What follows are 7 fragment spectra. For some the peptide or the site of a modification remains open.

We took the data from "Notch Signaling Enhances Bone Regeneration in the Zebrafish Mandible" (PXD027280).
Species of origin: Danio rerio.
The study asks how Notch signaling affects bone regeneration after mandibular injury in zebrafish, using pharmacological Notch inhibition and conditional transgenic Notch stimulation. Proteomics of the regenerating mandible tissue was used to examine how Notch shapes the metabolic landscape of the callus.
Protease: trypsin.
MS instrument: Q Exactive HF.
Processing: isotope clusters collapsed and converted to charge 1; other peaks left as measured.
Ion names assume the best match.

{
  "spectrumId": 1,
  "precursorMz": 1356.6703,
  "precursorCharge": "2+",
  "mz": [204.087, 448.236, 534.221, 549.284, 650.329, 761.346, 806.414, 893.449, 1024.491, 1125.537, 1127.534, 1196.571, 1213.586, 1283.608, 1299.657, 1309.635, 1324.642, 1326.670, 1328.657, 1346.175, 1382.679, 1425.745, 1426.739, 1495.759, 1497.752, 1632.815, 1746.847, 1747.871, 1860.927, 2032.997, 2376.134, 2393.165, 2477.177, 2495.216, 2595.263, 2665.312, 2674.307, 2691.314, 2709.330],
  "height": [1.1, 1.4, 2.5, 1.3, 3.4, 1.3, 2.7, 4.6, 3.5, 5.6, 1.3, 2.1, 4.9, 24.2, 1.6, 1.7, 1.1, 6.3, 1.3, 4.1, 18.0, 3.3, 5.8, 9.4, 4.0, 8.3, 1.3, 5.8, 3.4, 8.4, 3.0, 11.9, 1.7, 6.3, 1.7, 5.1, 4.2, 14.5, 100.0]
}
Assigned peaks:
448.236 → y3
549.284 → y4
650.329 → y5
806.414 → y7
893.449 → y8
1024.491 → y9
1125.537 → y10
1196.571 → y11
1283.608 → y12
1382.679 → y13
1495.759 → y14
1632.815 → y15
1746.847 → y16
1328.657 → b12
Candidate sequences:
1. LTTP[Oxidation]SYGDLNHLVSATMSGVTTC[Carbamidomethyl]LR at M+2 (very likely, 95%)
Mods: oxidation on P4 and carbamidomethylation on C23; Calculated monoisotopic mass: 2709.3102 Da; Protein match: Tubulin beta chain (tubb2b, A0A8M1N7Z8); Location: 244-268

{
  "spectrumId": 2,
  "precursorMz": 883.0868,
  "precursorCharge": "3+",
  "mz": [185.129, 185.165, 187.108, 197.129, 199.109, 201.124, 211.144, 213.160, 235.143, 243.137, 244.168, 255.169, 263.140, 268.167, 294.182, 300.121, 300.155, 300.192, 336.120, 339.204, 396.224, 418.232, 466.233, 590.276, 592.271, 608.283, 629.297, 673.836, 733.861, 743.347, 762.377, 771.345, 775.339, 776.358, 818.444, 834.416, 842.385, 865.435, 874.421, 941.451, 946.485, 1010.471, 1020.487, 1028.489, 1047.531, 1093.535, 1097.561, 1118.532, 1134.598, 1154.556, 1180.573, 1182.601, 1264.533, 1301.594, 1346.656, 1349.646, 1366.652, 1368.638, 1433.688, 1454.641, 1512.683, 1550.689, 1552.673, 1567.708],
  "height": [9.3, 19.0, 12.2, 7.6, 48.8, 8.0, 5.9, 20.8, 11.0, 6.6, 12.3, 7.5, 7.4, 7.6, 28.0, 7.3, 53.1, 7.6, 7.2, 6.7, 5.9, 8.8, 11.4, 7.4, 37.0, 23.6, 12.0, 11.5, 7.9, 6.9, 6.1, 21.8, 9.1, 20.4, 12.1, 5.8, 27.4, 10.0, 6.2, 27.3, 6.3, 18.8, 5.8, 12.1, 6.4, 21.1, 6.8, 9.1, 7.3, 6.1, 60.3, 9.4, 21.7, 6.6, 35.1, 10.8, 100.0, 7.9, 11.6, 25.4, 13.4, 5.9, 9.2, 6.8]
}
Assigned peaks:
592.271 → y6
818.444 → y8
946.485 → y9
1047.531 → y10
1346.656 → y13
673.836 → y13++
1433.688 → y14
1020.487 → y19++
608.283 → b6
771.345 → b7
842.385 → b8
941.451 → b9
1028.489 → b10
1301.594 → b12
590.276 → b6-H2O
1010.471 → b10-H2O
743.347 → a7
300.121 → internal SPD
Candidate sequences:
1. AH[Carbamidomethyl]DGGIYAVSWSPDSTQLISASGDR (long shot, 25%)
2. [Carbamidomethyl]-AHDGGIYAVSWSPDSTQLISASGDR (long shot, 10%)
Localization is not certain.

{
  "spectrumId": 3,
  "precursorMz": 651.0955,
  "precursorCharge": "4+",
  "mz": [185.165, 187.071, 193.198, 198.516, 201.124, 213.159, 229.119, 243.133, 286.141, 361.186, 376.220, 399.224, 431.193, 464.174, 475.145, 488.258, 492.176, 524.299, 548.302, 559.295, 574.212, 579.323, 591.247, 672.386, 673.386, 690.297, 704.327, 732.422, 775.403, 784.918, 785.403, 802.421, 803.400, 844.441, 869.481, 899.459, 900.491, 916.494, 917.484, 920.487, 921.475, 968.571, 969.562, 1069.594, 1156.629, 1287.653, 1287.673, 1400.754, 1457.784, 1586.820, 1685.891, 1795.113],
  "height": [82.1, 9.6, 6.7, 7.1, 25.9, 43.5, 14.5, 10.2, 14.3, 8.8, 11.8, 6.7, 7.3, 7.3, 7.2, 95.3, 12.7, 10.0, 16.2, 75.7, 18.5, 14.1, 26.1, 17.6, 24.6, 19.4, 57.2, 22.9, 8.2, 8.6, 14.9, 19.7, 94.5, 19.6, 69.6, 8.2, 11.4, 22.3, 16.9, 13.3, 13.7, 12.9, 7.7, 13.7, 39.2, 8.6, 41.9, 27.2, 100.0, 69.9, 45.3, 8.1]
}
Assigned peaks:
376.220 → y3
548.302 → y5
732.422 → y7
869.481 → y8
968.571 → y9
1069.594 → y10
1156.629 → y11
1287.673 → y12
1400.754 → y13
1457.784 → y14
1586.820 → y15
1685.891 → y16
213.159 → b2
704.327 → b6
803.400 → b7
916.494 → b8
784.918 → y15-H2O++
785.403 → y15-NH3++
899.459 → b8-NH3
185.165 → a2
775.403 → a7
187.071 → internal EG
201.124 → internal TV
229.119 → internal IN[Deamidated]
286.141 → internal VEG
361.186 → internal NFV
399.224 → internal IVEG
431.193 → internal EGLM
492.176 → internal N[Deamidated]DNF
Candidate sequences:
1. VIN[Deamidated]DNFVIVEGLMSTVHAITATQK (toss-up, 60%)
2. VINDN[Deamidated]FVIVEGLMSTVHAITATQK (toss-up, 40%)
Localization is not certain.
Protein match: Glyceraldehyde-3-phosphate dehydrogenase (gapdh, Q5XJ10); Location: 161-184

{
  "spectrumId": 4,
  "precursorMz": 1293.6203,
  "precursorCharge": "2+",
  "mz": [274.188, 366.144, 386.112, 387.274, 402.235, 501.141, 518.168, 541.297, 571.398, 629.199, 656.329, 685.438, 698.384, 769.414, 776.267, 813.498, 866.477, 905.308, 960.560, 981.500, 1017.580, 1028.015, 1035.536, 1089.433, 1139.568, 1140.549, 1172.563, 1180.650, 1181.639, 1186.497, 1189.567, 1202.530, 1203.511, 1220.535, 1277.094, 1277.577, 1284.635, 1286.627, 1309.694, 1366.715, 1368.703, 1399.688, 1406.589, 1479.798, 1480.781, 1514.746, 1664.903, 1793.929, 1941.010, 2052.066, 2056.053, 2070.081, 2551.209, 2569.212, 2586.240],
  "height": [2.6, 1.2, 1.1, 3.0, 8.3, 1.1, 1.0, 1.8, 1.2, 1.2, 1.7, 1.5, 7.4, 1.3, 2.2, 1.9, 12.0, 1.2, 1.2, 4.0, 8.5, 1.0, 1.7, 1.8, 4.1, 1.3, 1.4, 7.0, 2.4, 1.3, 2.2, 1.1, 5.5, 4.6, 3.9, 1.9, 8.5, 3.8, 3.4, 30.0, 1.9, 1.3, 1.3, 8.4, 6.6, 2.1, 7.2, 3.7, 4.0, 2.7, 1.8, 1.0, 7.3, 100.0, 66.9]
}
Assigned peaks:
274.188 → y2
387.274 → y3
571.398 → y5
685.438 → y6
813.498 → y7
960.560 → y8
1017.580 → y9
1180.650 → y10
1309.694 → y11
1366.715 → y12
1479.798 → y13
1664.903 → y14
1793.929 → y15
1941.010 → y16
1172.563 → y19++
518.168 → b4
1220.535 → b9
1277.577 → b10
1406.589 → b11
2052.066 → y17-NH3
386.112 → b3-NH3
501.141 → b4-NH3
629.199 → b5-NH3
776.267 → b6-NH3
905.308 → b7-NH3
1089.433 → b8-H2O
1202.530 → b9-H2O
1203.511 → b9-NH3
1284.635 → parent-H2O++
2586.240 → parent
Candidate sequences:
1. QNC[Carbamidomethyl]DQFEK[Carbamidomethyl]LGEYGFQNALIVR (very likely, 90%)
Mods: carbamidomethylation on C3 and carbamidomethylation on K8; Calculated monoisotopic mass: 2585.2333 Da; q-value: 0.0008; Protein match: Albumin (ALB, P02769); Location: 413-433

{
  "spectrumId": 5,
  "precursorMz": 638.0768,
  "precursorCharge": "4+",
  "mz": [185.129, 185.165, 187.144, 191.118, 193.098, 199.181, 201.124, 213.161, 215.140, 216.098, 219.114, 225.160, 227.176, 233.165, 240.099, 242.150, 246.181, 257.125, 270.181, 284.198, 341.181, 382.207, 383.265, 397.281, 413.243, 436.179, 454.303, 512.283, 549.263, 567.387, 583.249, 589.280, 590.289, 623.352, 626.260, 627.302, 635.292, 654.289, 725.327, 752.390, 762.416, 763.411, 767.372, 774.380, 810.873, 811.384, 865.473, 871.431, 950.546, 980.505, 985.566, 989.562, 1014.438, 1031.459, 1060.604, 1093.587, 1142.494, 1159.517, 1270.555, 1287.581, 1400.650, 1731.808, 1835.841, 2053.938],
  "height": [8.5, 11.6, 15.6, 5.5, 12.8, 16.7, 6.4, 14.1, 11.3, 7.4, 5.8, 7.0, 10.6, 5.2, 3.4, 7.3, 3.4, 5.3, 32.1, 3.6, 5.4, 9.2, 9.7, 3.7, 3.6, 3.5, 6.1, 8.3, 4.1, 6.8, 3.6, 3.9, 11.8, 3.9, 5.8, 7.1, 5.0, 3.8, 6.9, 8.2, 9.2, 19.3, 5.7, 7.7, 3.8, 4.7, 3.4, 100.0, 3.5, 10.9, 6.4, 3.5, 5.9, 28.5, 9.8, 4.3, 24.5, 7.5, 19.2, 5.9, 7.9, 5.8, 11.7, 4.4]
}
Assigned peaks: no assignments
Candidate sequences: unidentified

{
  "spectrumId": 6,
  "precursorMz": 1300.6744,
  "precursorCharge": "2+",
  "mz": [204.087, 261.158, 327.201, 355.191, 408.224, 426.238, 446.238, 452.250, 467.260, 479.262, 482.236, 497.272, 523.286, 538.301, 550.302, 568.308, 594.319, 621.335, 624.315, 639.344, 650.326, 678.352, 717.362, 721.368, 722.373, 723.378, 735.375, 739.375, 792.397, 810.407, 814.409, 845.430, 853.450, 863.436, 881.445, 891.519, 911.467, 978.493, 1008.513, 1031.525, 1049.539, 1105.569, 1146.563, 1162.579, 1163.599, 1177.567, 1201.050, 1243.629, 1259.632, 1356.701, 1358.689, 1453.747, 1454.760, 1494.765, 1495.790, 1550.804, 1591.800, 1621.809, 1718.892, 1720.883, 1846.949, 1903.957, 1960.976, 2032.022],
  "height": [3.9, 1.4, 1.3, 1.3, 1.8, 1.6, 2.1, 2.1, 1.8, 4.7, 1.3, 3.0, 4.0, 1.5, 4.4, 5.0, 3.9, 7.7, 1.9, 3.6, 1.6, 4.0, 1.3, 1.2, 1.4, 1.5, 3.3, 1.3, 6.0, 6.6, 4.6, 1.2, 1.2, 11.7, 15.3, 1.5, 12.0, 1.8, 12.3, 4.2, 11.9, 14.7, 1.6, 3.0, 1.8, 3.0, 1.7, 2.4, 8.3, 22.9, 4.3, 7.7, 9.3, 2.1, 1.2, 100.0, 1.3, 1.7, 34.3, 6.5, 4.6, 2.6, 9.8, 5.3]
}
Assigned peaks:
261.158 → y2
717.362 → y6
814.409 → y7
911.467 → y8
1008.513 → y9
1105.569 → y10
1162.579 → y11
1259.632 → y12
1356.701 → y13
1453.747 → y14
1550.804 → y15
1621.809 → y16
1718.892 → y17
1846.949 → y19
1903.957 → y20
1960.976 → y21
2032.022 → y22
355.191 → b4
426.238 → b5
497.272 → b6
568.308 → b7
639.344 → b8
810.407 → b11
881.445 → b12
978.493 → b13
1049.539 → b14
1243.629 → b16
1494.765 → b19
1591.800 → b20
1163.599 → y26-H2O++
408.224 → b5-H2O
479.262 → b6-H2O
550.302 → b7-H2O
621.335 → b8-H2O
678.352 → b9-H2O
735.375 → b10-H2O
792.397 → b11-H2O
863.436 → b12-H2O
1031.525 → b14-H2O
327.201 → a4
853.450 → a12
446.238 → internal PPPPG
1454.760 → y14 iso1
Candidate sequences:
1. TGPVAAAAGGGAPAPPPPGPPPPPMDLNK at M+1 (near certain, 99%)
Mods: none; Calculated monoisotopic mass: 2598.3264 Da; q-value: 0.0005; Protein match: Adenylyl cyclase-associated protein (cap1, Q6YBS2); Location: 207-235

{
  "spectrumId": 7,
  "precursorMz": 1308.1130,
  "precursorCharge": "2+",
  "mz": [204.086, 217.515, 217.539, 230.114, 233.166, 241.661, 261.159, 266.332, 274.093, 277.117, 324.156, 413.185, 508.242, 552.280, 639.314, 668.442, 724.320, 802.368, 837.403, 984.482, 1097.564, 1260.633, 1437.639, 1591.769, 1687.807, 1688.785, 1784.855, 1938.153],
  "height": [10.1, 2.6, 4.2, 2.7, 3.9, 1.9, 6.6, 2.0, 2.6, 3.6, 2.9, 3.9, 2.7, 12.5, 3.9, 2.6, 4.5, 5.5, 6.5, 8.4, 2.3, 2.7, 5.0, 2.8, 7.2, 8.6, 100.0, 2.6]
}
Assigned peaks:
552.280 → y4
724.320 → y6
837.403 → y7
984.482 → y8
1097.564 → y9
1260.633 → y10
1687.807 → y14
1784.855 → y15
261.159 → b2
233.166 → a2
324.156 → internal PPE
Candidate sequences:
1. LFEYGGYPPESNYLFLGDYVDR at M+1 (very likely, 90%)
Mods: none; Calculated monoisotopic mass: 2613.2064 Da; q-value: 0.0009